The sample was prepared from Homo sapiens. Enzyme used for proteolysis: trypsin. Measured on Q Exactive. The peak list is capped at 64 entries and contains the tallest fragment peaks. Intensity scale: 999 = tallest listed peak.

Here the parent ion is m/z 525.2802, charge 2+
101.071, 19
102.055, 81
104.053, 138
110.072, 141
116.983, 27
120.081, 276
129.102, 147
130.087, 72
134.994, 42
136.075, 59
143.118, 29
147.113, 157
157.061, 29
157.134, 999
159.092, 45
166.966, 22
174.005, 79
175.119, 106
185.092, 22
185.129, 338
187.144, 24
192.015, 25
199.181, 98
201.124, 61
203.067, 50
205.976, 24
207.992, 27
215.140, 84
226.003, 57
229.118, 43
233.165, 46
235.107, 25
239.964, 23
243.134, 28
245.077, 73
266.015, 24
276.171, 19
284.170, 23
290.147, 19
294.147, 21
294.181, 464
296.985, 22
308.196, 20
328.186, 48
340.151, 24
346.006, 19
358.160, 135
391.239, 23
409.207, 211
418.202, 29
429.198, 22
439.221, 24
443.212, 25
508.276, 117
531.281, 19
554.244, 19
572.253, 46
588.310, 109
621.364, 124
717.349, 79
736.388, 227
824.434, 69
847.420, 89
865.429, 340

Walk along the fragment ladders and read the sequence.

Precursor m/z 525.2802, charge 2+, neutral mass 1048.546 Da.

The y ladder begins at 19.018 (water plus a proton) and is read from the C-terminus:
y1 147.113: +128.095 = K
y2 294.181: +147.068 = F
y3 409.207: +115.026 = D
y4 508.276: +99.069 = V
y5 621.364: +113.088 = L/I
y6 736.388: +115.024 = D
y7 865.429: +129.041 = E
From the last y ion up to MH+: 184.12 = a gap that fits A + L/I (order open)

For the b series, read from the N-terminus and start from a proton (1.007):
b2 185.129: +184.122 = a gap that fits A + L/I (order open)
b4 429.198: +244.069 = a gap that fits D + E, or M(+15.99) + P (order open)

Sequence with mass gaps: [184.122]EDLVDFK. L stands for leucine or isoleucine, which have the same mass.

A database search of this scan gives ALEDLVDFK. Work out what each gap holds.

184.122: AL, 184.121 by calculation
Total: 1048.544 Da calculated, 1048.546 Da from the precursor.

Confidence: 0.99
Labelled peaks:
ion	m/z
imm. E	102.055
imm. F	120.081
y1-18	129.102
y1-17	130.087
y1	147.113
a2	157.134
b2	185.129
DL-28 internal	201.124
LE-28 internal	215.140
DL internal	229.118
LE internal	243.134
ED internal	245.077
y2-18	276.171
y2	294.181
DLV internal	328.186
LED-18 internal	340.151
LED internal	358.160
y3	409.207
b4	429.198
DLVD internal	443.212
y4	508.276
y5	621.364
y6	736.388
y7-18	847.420
y7	865.429